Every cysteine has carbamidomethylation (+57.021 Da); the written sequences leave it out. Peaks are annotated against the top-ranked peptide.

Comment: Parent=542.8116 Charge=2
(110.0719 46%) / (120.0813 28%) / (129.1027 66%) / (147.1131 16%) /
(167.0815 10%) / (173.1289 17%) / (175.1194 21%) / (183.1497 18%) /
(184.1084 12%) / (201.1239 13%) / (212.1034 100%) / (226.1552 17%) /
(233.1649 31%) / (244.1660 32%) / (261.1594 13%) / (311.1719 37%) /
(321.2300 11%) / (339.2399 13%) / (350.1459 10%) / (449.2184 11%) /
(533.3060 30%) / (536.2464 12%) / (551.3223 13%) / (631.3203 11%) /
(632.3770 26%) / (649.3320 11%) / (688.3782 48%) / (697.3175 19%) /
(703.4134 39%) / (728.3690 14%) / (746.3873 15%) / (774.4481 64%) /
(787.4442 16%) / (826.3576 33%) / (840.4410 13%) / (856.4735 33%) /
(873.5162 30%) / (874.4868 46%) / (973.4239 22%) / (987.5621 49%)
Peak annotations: 175.1194 y1 +R | 533.3060 y5 | 632.3770 y6 +V | 703.4134 y7 +A | 774.4481 y8 +A | 873.5162 y9 +V | 987.5621 y10 +N | 212.1034 b2 +PN | 311.1719 b3 +V | 184.1084 a2 | 173.1289 internal SI-CO | 201.1239 internal SI
Possible identities: {"PNVAAVSITGR": "99%"}
Formula: C46H81N15O15; Bond coverage: 7 of 10; Species: Homo sapiens; Measured neutral mass: 1083.609 Da; Stretches of unproven order: S7-G10

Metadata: This one is from Homo sapiens. Sample details: strain: HEK293T; material: cells; method: Q Exactive, data-dependent MS/MS. Fragmentation by HCD.